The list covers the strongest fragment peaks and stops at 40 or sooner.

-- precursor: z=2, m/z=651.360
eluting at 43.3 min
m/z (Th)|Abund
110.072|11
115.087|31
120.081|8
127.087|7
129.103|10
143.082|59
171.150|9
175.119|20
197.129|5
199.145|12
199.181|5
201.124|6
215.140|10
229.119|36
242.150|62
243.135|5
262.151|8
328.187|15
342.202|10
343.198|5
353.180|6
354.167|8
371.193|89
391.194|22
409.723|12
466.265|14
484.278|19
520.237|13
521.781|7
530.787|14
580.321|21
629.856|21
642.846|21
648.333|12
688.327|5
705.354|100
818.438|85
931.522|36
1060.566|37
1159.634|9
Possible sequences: {"(+43.01)-VVEILGKEERS": "90%"}
Share of listed intensity explained: 85%
Bonds covered: 9 of 10
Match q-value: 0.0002
From protein: Small ribosomal subunit protein uS17 (rpsQ, A0A0S4KU68)
Residues: 78-88
Taxon: Candidatus Nitrospira
Measured neutral mass: 1300.705 Da
Stretches of unproven order: R10-S11
Fragment annotation:
- 262.151: y2
- 391.194: y3
- 520.237: y4
- 648.333: y5
- 705.354: y6
- 353.180: y6^2+
- 818.438: y7
- 409.723: y7^2+
- 931.522: y8
- 466.265: y8^2+
- 1060.566: y9
- 530.787: y9^2+
- 1159.634: y10
- 580.321: y10^2+
- 143.082: b1
- 242.150: b2
- 371.193: b3
- 484.278: b4
- 688.327: y6-NH3
- 521.781: y9-H2O^2+
- 115.087: a1
- 343.198: a3
- 642.846: p-NH3^2+
- 201.124: VE-CO internal
- 215.140: EI-CO internal
- 229.119: VE internal
- 243.135: EI internal
- 342.202: VEI internal

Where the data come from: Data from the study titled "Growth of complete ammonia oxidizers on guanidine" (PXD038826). Sample source (organism): Candidatus Nitrospira inopinata. The sample was digested using trypsin. Fragmentation by HCD; spectra measured on Q Exactive HF.